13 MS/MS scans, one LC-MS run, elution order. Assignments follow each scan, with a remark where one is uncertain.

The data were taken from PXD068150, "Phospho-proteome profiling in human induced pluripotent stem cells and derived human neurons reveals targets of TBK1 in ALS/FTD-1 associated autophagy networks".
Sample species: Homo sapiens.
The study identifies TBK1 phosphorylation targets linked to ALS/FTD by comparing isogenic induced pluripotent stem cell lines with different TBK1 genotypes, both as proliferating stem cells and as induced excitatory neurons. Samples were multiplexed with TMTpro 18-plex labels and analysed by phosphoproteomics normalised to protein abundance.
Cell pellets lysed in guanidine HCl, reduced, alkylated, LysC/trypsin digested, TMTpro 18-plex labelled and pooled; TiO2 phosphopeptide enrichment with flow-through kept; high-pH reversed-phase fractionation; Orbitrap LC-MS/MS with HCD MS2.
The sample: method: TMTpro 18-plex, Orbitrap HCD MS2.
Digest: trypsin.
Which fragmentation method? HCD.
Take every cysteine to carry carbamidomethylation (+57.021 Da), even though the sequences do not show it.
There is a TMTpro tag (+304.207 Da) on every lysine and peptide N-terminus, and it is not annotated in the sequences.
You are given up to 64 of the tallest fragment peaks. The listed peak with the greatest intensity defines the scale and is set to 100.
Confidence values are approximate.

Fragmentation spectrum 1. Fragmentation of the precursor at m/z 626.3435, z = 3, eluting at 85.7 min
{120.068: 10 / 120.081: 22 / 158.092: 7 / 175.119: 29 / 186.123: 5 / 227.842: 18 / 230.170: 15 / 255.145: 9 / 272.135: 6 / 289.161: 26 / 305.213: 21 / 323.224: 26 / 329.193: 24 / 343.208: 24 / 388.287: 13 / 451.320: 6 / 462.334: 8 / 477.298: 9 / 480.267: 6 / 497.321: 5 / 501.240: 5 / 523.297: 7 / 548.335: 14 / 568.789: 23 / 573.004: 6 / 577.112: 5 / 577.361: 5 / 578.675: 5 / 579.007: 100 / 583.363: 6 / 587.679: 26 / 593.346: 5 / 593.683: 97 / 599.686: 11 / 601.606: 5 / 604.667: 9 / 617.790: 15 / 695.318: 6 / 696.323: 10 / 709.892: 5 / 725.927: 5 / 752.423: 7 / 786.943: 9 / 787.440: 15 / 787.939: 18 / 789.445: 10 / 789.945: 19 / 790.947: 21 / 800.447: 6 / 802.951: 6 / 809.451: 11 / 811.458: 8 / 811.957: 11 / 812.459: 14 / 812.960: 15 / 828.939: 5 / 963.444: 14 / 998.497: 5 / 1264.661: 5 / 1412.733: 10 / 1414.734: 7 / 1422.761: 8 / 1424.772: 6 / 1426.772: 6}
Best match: KAANTAT[+79.9663]TTGPR
Assignment confidence: 20%
Alternative assignments: KAANTATTT[+79.9663]GPR (prob. 15%); KAANTATT[+79.9663]TGPR (prob. 10%)
Positional isomers that this scan does not fully resolve.
Peak annotations under the best match:
158.09,y1-NH3
175.12,y1
255.15,y2-NH3
305.21,whole tag
329.19,y3
497.32,b4++
583.36,b6++
593.68,prec-H3PO4+++
725.93,b9-H3PO4++
802.95,b11-H3PO4++

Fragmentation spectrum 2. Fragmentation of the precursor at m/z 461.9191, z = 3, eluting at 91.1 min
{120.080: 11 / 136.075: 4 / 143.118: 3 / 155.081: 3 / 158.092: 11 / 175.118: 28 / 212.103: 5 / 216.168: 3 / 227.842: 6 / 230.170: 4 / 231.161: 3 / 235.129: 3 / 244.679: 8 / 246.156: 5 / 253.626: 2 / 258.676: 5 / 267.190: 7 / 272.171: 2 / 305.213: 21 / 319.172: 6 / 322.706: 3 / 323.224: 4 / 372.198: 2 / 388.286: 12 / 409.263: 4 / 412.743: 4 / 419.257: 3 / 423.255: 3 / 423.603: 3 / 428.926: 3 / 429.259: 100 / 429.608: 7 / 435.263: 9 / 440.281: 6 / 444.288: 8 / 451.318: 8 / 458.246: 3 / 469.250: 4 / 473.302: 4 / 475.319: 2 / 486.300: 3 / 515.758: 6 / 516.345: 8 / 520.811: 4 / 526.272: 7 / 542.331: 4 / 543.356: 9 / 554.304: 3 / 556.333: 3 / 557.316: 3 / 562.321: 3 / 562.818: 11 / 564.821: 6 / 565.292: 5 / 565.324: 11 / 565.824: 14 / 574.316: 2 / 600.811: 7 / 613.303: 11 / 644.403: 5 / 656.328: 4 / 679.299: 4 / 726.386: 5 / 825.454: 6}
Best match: RVLSGPGS[+79.9663]AR
Assignment confidence: 99%
PTMs: phosphorylation on S8; Molecular formula: C49[13C]7H100N17[15N]2O19P; Calculated mass: 1382.7356 Da; Order not fixed by the main ion series: V2-G5, P6-G7
Peak annotations:
155.08,int(GP)
158.09,y1-NH3
175.12,y1
212.10,int(GPG)
231.16,b1++
235.13,y5-H3PO4++
246.16,y2
305.21,whole tag
372.20,y4-H3PO4
409.26,b5++
429.26,prec-H3PO4+++
469.25,y5-H3PO4
486.30,b7++
520.81,b8-H3PO4++
526.27,y6-H3PO4
543.36,b2-NH3
556.33,b9-H3PO4++
613.30,y7-H3PO4
726.39,y8-H3PO4
825.45,y9-H3PO4

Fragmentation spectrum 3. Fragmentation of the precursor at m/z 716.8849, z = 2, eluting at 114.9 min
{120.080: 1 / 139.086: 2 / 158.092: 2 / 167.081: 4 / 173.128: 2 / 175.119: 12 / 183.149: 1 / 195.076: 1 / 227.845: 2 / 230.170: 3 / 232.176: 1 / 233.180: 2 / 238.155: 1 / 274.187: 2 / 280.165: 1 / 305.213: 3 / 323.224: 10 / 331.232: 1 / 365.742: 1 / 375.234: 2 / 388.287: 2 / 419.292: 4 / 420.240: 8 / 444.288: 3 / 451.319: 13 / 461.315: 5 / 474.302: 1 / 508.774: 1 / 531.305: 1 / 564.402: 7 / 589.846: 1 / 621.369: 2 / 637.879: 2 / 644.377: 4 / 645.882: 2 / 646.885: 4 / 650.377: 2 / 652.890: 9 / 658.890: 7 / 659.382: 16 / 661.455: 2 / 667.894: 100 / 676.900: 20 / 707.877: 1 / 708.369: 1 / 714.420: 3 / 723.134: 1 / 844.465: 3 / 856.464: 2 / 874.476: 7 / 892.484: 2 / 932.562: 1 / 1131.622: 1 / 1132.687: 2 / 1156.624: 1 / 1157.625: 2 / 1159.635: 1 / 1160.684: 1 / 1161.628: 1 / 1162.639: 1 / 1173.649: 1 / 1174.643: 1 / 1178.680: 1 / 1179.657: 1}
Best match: RPSS[+79.9663]FVTVR
Assignment confidence: 50%
Alternative assignments: RPS[+79.9663]SFVTVR (prob. 45%)
Positional isomers that this scan does not fully resolve.
Peak annotations under the best match:
120.08,immonium F
158.09,y1-NH3
175.12,y1
274.19,y2
305.21,whole tag
375.23,y3
461.32,b1
474.30,y4
531.31,b7-H3PO4++
621.37,y5
667.89,prec-H3PO4++
707.88,prec-H2O++
708.37,prec-NH3++
714.42,b4-H3PO4
874.48,y8-H3PO4

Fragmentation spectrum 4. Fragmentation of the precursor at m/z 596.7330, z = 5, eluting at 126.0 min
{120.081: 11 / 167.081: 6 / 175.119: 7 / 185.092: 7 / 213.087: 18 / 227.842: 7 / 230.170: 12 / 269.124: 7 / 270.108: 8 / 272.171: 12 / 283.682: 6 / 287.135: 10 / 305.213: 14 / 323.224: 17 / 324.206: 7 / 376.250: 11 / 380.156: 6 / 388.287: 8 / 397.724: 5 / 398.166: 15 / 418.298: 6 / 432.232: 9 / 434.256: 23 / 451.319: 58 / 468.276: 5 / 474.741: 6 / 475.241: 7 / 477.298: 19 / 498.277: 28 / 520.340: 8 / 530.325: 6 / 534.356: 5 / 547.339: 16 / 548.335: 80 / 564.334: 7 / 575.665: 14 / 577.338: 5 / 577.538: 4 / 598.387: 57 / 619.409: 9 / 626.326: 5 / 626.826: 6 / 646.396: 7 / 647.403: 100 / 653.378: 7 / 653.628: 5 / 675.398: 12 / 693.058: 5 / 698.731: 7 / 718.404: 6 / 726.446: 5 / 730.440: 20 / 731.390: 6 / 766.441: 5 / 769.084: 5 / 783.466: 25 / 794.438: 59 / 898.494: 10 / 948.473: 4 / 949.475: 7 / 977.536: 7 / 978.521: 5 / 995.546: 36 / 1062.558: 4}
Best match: no peptide assigned
Part of the spectrum fits: ATAVM[+15.9949]PDGQFK, 3+, precursor 597.00. Ions: y1 451.32, b2 477.30, b3 548.34, y2 598.39, b4 647.40, y3 726.45, y4 783.47, b5 794.44, y5 898.49, y6 995.55

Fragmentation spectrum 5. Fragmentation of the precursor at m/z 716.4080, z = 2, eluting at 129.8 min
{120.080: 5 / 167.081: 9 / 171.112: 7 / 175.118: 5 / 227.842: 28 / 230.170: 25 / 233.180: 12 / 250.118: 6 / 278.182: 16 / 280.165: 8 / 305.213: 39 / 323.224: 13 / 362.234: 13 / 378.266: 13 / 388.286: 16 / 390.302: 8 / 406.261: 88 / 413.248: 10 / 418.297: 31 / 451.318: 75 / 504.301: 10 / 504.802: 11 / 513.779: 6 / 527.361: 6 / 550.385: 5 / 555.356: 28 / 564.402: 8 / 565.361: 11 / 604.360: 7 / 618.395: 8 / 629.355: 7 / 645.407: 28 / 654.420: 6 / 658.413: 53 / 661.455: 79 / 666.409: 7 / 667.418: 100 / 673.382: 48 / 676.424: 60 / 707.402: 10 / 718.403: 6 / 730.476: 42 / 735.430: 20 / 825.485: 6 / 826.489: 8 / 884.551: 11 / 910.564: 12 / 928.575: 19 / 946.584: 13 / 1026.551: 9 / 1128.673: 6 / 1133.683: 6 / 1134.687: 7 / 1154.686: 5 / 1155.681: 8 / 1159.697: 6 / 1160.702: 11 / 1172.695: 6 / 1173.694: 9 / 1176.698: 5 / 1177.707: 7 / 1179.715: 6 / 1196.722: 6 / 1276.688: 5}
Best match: TPTS[+79.9663]PLK
Assignment confidence: 45%
Peak annotations:
305.21,whole tag
378.27,a1
406.26,b1
451.32,y1
513.78,y6++
564.40,y2
604.36,b3
661.46,y3
667.42,prec-H3PO4++
673.38,b4-H3PO4
707.40,prec-H2O++
730.48,y4-H3PO4
928.58,y6-H3PO4
1026.55,y6

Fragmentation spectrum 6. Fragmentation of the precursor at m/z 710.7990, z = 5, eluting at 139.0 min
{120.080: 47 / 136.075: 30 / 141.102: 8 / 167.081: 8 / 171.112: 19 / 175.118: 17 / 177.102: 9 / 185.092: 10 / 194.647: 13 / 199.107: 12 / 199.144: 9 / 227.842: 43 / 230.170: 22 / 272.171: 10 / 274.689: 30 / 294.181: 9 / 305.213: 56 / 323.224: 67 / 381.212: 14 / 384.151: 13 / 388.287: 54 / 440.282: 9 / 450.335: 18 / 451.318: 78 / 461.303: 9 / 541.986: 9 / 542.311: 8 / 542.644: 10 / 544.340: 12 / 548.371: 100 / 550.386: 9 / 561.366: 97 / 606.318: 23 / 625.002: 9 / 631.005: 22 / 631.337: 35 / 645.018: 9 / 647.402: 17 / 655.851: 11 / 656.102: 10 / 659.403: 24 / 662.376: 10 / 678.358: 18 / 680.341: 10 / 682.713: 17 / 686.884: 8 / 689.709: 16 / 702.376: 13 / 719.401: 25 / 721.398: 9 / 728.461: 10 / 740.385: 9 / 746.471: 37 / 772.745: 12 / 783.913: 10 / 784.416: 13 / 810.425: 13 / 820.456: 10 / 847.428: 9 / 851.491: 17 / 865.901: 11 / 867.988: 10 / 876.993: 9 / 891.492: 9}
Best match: unidentified

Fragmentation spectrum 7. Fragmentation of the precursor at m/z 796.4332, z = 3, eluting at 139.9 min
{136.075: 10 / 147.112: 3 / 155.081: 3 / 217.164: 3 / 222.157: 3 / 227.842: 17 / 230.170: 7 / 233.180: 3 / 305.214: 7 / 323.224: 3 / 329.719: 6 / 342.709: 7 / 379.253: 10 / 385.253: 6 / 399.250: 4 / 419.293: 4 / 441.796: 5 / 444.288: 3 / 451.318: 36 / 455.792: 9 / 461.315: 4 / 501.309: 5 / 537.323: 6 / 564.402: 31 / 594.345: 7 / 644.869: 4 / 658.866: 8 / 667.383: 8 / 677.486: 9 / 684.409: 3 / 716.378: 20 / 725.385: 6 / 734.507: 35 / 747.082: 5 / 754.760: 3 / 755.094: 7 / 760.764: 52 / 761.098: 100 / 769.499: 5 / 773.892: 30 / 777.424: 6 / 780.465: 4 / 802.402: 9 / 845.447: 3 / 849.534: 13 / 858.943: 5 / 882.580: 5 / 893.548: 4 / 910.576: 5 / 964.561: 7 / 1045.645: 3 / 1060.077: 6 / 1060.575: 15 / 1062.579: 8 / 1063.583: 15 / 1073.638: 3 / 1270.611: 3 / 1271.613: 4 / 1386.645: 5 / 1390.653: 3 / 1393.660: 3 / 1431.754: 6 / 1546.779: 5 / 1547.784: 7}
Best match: none found

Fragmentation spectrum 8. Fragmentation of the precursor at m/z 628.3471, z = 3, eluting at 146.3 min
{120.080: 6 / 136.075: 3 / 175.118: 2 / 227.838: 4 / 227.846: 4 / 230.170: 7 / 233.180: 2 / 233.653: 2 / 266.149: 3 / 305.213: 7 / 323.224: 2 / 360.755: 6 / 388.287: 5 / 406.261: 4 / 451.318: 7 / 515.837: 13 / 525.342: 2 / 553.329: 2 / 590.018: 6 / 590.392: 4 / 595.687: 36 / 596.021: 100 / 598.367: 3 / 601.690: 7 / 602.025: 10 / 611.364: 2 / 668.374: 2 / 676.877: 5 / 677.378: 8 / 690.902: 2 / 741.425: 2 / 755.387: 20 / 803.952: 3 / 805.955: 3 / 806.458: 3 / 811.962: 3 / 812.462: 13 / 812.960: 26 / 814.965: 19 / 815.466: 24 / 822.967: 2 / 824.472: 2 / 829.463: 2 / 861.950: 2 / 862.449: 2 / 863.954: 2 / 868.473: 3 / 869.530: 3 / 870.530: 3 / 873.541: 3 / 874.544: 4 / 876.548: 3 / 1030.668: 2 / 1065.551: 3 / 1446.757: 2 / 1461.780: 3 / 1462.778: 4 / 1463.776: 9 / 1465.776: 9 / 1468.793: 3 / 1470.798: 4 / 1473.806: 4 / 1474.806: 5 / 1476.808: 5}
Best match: TFSDLQS[+79.9663]LRK
Assignment confidence: 85%
PTMs: phosphorylation on S7; Molecular formula: C68[13C]14H138N17[15N]4O26P; Calculated mass: 1882.0211 Da; Order not fixed by the main ion series: S3-D4, Q6-S7, L8-R9
Peak annotations:
120.08,immonium F
305.21,whole tag
360.76,y3++
406.26,b1
451.32,y1
515.84,y6-H3PO4++
553.33,b2
590.39,y2-NH3
595.69,prec-H3PO4+++
755.39,b4
868.47,b5
1030.67,y6-H3PO4
1065.55,b7-H3PO4

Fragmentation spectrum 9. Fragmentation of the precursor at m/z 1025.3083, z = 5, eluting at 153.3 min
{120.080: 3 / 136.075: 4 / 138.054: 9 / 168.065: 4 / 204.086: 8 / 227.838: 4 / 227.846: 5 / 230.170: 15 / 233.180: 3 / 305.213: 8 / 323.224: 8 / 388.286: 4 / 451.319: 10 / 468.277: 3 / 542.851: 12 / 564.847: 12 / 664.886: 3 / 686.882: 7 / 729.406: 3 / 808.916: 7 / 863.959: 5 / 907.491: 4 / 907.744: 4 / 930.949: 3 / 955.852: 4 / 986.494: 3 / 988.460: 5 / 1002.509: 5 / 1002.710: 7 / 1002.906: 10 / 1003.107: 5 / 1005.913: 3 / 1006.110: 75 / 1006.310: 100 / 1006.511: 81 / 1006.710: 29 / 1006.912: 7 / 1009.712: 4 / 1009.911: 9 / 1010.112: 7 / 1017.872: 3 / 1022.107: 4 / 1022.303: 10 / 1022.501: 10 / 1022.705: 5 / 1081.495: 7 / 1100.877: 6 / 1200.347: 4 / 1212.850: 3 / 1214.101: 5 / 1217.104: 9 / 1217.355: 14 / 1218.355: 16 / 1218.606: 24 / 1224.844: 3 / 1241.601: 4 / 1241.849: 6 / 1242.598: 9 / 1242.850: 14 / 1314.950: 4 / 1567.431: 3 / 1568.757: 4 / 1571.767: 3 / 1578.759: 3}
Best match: no peptide assigned

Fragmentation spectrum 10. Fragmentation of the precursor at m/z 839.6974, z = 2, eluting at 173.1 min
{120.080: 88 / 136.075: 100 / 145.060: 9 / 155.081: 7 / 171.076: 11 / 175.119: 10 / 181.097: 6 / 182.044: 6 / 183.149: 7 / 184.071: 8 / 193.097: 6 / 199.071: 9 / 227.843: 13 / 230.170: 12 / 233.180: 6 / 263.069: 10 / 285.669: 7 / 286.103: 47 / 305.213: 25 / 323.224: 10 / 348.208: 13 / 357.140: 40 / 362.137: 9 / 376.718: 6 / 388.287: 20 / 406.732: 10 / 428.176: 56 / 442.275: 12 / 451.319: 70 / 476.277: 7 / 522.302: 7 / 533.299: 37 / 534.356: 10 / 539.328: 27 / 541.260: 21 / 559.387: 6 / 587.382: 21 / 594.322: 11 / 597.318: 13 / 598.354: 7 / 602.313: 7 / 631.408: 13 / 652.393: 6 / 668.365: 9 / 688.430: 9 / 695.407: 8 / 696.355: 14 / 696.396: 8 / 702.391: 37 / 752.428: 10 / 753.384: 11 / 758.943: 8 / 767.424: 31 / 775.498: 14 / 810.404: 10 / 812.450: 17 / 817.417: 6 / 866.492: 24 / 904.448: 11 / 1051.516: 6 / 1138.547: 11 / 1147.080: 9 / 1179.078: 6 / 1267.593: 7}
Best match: unidentified

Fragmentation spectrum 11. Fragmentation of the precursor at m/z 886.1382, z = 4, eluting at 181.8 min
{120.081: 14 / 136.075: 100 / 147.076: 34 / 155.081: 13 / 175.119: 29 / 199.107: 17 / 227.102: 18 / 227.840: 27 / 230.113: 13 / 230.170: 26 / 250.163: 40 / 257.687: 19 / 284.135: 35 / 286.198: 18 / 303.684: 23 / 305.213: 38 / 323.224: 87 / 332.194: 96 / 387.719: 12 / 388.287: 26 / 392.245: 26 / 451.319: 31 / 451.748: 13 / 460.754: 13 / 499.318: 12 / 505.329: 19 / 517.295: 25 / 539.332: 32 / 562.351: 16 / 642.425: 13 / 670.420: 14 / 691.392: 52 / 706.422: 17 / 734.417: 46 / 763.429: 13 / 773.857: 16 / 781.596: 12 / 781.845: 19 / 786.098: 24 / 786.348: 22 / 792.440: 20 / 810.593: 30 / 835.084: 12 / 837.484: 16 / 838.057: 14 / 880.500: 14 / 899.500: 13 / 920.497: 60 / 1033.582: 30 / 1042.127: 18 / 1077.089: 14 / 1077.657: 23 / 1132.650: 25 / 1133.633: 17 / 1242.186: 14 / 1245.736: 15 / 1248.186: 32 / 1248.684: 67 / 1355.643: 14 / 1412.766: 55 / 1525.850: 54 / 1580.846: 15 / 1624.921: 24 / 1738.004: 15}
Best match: unknown

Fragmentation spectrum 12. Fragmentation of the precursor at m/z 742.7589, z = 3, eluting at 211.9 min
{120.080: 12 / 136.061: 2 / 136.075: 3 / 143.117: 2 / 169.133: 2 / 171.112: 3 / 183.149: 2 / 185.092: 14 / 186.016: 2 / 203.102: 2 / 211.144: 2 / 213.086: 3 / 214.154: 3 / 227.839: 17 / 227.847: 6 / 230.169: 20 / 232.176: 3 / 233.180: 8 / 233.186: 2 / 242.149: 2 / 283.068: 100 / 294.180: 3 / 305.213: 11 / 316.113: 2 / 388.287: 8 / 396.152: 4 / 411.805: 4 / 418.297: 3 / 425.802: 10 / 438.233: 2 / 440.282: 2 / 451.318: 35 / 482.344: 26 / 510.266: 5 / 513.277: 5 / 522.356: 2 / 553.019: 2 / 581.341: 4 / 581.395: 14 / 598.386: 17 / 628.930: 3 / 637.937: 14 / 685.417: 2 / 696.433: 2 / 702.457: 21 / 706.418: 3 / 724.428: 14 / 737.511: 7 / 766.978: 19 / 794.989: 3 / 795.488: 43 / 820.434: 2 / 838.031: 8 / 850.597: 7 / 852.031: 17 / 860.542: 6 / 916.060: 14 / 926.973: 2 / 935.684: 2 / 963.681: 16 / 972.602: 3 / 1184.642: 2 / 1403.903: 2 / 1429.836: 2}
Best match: not identified

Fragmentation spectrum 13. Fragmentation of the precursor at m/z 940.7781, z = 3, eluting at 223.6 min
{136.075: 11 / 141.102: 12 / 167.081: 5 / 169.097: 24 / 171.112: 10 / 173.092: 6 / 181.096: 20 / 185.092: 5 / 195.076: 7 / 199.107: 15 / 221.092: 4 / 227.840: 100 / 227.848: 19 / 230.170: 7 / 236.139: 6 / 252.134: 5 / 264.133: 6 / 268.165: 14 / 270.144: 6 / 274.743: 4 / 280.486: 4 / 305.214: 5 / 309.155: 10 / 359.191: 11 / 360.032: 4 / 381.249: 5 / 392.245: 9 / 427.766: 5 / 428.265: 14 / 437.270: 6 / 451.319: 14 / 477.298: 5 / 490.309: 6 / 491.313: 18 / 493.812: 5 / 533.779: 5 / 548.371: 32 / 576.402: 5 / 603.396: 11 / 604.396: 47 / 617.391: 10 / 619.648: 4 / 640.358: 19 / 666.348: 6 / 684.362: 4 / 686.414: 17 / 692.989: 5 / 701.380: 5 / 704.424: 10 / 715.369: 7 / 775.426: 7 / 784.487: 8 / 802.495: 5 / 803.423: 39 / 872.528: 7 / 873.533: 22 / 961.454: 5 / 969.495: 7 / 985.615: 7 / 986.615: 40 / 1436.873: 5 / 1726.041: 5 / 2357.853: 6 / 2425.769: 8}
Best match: unidentified